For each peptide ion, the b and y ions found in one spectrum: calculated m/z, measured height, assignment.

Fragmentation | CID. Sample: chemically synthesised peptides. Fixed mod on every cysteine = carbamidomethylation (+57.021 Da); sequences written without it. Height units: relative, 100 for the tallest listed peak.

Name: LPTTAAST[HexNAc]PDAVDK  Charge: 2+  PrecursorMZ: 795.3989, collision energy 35
262.140	21	y2
312.192	14	b3
361.208	8	y3
413.239	16	b4
432.245	22	y4
484.277	44	b5
518.246	3	y8^2
547.272	7	y5
555.314	51	b6
589.283	56	y10^2
639.807	3	y11^2
642.346	29	b7
644.325	100	y6
690.330	8	y12^2
738.857	36	y13^2
946.473	13	b8
948.452	1	y7
1035.484	1	y8
1043.526	2	b9
1106.521	1	y9
1158.552	22	b10
1177.558	21	y10
1229.590	2	b11
1328.658	10	b12
1379.654	10	y12
1443.685	10	b13

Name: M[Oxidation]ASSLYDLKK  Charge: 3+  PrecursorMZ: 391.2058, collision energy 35
194.650	31	y3^2
219.080	8	b2
252.163	8	y4^2
333.695	69	y5^2
433.753	15	y7^2
477.269	100	y8^2
503.319	38	y4
506.228	23	b5
512.787	62	y9^2
666.382	15	y5

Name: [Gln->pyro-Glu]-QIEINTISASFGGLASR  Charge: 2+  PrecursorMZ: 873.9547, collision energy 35
262.151	4	y2
333.188	10	y3
354.166	10	b3
397.711	4	y8^2
433.230	3	y9^2
446.272	7	y4
467.250	6	b4
476.746	2	y10^2
503.294	11	y5
533.288	2	y11^2
560.315	20	y6
581.293	6	b5
583.812	4	y12^2
640.833	5	y13^2
682.341	19	b6
697.375	12	y14^2
707.383	29	y7
761.897	21	y15^2
794.416	40	y8
795.425	44	b7
818.439	11	y16^2
865.453	99	y9
882.457	1	b8
952.485	100	y10
953.494	51	b9
1040.526	9	b10
1065.569	10	y11
1166.616	9	y12
1187.594	4	b11
1244.616	8	b12
1280.659	6	y13
1301.637	5	b13
1393.743	2	y14
1414.721	10	b14
1485.758	7	b15
1572.790	3	b16

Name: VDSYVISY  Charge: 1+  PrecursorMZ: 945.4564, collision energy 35
302.135	2	b3
382.197	2	y3
465.198	36	b4
481.266	5	y4
564.266	53	b5
644.329	2	y5
677.350	100	b6
731.361	3	y6
764.383	39	b7

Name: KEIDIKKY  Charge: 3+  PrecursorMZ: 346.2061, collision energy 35
276.181	100	y4^2
364.221	1	b6^2
428.269	1	b7^2
438.271	1	y3
454.758	2	y7^2
486.256	23	b4

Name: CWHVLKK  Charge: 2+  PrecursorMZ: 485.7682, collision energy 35
147.113	23	y1
244.184	7	y4^2
275.208	22	y2
292.126	2	b4^2
312.713	16	y5^2
347.117	30	b2
348.668	6	b5^2
388.292	35	y3
405.753	12	y6^2
412.715	8	b6^2
583.245	55	b4
624.419	100	y5
696.329	99	b5
810.498	4	y6
824.424	72	b6

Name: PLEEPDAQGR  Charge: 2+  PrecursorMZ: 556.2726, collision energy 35
175.119	1	y1
211.144	21	b2
232.140	3	y2
322.162	5	y6^2
340.187	20	b3
360.199	3	y3
431.236	19	y4
451.204	4	y8^2
469.229	59	b4
507.746	7	y9^2
546.263	5	y5
566.282	2	b5
643.316	100	y6
681.309	12	b6
752.346	3	b7
772.358	37	y7
880.405	3	b8
901.401	75	y8
1014.485	9	y9

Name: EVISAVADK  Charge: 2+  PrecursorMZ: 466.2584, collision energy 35
147.113	4	y1
216.626	4	y4^2
229.118	7	b2
262.140	13	y2
333.177	53	y3
342.202	4	b3
352.203	37	y7^2
401.737	3	y8^2
429.234	3	b4
432.245	38	y4
503.282	24	y5
590.314	74	y6
670.377	100	b7
703.398	24	y7
785.404	6	b8
802.467	4	y8

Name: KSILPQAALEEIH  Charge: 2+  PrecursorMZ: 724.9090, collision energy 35
216.134	1	b2
269.161	6	y2
329.218	4	b3
398.203	5	y3
442.302	24	b4
504.261	6	y9^2
527.246	4	y4
539.355	1	b5
560.803	2	y10^2
590.832	3	b11^2
640.330	7	y5
647.374	1	b12^2
660.862	3	y12^2
667.414	3	b6
711.367	7	y6
738.451	4	b7
782.404	7	y7
809.488	6	b8
910.463	2	y8
922.572	6	b9
1007.516	100	y9
1051.615	7	b10
1120.600	11	y10
1180.657	21	b11
1233.684	4	y11
1293.741	50	b12
1320.716	11	y12

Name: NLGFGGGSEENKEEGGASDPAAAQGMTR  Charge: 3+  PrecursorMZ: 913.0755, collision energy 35
276.167	1	y2
285.156	3	b3
367.684	8	y7^2
407.207	2	y3
432.224	5	b4
451.729	21	y9^2
464.229	13	y4
489.246	3	b5
509.243	5	y10^2
546.267	2	b6
552.759	4	y11^2
588.277	5	y12^2
592.287	16	y5
595.775	6	b12^2
603.289	3	b7
616.788	4	y13^2
645.299	9	y14^2
660.297	5	b13^2
663.324	26	y6
690.321	4	b8
709.820	7	y15^2
724.818	7	b14^2
734.361	22	y7
753.329	5	b15^2
774.341	13	y16^2
781.840	7	b16^2
805.398	24	y8
817.358	24	b17^2
819.363	10	b9
838.389	20	y17^2
860.874	28	b18^2
895.410	50	y18^2
902.451	100	y9
918.388	3	b19^2
948.406	9	b10
959.932	5	y19^2
966.914	7	b20^2
1002.432	17	b21^2
1017.478	30	y10
1024.453	11	y20^2
1037.951	14	b22^2
1062.449	6	b11
1067.969	4	y21^2
1073.470	12	b23^2
1096.480	17	y22^2
1104.510	56	y11
1124.990	12	y23^2
1137.499	11	b24^2
1153.501	75	y24^2
1166.010	5	b25^2
1175.547	8	y12
1190.544	6	b12
1227.035	12	y25^2
1231.530	8	b26^2
1232.569	11	y13
1255.546	60	y26^2
1282.054	11	b27^2
1289.590	11	y14
1319.586	5	b13
1418.633	3	y15
1448.629	9	b14
1505.650	4	b15
1562.672	2	b16
1633.709	2	b17
1720.741	2	b18
1835.768	7	b19

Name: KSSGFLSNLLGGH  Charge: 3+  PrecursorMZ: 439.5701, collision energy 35
156.077	14	y1
192.106	4	y4^2
213.098	6	y2
248.648	5	y5^2
270.120	71	y3
303.166	2	b3
305.669	7	y6^2
310.674	6	b6^2
349.185	13	y7^2
354.190	12	b7^2
360.188	2	b4
383.204	100	y4
405.727	5	y8^2
411.211	16	b8^2
467.753	58	b9^2
479.261	1	y9^2
496.288	14	y5
507.256	19	b5
507.772	5	y10^2
524.295	61	b10^2
552.806	3	b11^2
581.317	1	b12^2
594.804	4	y12^2
610.331	9	y6
620.340	14	b6
697.363	6	y7
707.372	5	b7
821.415	11	b8
934.499	7	b9

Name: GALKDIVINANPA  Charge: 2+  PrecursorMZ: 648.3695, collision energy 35
187.108	13	y2
299.682	10	b6^2
301.151	12	y3
370.245	2	b4
372.188	7	y4
462.779	3	b9^2
485.272	3	b5
486.231	53	y5
498.298	6	b10^2
527.798	15	y10^2
555.319	15	b11^2
584.340	7	y11^2
598.356	24	b6
599.315	42	y6
603.846	21	b12^2
619.859	29	y12^2
697.424	42	b7
698.383	31	y7
810.508	85	b8
811.467	36	y8
924.551	15	b9
926.494	5	y9
995.588	23	b10
1054.589	2	y10
1109.631	100	b11